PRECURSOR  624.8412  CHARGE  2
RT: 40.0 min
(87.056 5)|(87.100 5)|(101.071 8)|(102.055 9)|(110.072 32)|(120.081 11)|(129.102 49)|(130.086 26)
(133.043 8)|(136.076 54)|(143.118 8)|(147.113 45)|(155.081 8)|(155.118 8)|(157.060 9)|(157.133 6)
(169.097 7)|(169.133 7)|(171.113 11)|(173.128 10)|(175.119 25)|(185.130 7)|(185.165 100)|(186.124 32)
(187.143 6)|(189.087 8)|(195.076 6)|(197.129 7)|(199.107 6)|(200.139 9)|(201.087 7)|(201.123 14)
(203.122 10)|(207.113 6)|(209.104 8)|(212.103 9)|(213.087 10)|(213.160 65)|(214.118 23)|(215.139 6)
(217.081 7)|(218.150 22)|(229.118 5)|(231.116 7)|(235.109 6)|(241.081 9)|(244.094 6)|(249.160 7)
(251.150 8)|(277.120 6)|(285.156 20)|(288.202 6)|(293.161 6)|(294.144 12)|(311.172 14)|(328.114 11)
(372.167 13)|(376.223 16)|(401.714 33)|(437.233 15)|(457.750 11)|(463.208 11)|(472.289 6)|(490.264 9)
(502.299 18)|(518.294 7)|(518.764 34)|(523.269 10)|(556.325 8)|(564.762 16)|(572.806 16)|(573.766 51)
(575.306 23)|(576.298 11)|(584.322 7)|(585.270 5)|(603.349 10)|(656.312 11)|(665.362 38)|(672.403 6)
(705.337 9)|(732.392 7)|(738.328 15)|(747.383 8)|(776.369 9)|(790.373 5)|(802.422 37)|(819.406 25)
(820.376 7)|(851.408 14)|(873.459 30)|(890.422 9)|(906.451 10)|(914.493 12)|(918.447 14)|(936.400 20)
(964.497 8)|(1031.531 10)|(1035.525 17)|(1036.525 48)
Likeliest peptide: VLYAHYGNLAK (99%)
PTMs: none
Mass error: +1.3 ppm
Matched intensity: 53%
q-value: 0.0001
Neutral mass: 1247.668 Da
Order taken from the database: G7-N8
Labelled peaks: y1 147.11, y2 218.15, y5 502.30, y6 665.36, y7 802.42, y7^2+ 401.71, y8 873.46, y8^2+ 437.23, y9 1036.53, y9^2+ 518.76, y10^2+ 575.31, b2 213.16, b3 376.22, b5 584.32, b6 747.38, b8 918.45, b9 1031.53, y1-18 129.10, y1-17 130.09, y2-18 200.14, y2-17 201.12, a2 185.17, a5 556.33, LA-28 internal 157.13, LA internal 185.13, YA-28 internal 207.11, AH internal 209.10, YA internal 235.11, GNL internal 285.16, YAH internal 372.17, immonium N 87.06, immonium H 110.07, immonium Y 136.08

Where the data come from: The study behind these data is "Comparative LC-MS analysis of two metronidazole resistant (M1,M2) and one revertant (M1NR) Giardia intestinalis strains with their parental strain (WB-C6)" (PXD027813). Source organism: Giardia lamblia ATCC 50803. Conditions of this sample: material: trophozoite cells; medium: TYI-S-33; strain: WB-C6; genotype: parental, metronidazole sensitive. The peptides result from digestion with trypsin. Note that the data were acquired on Q Exactive Plus with HCD fragmentation.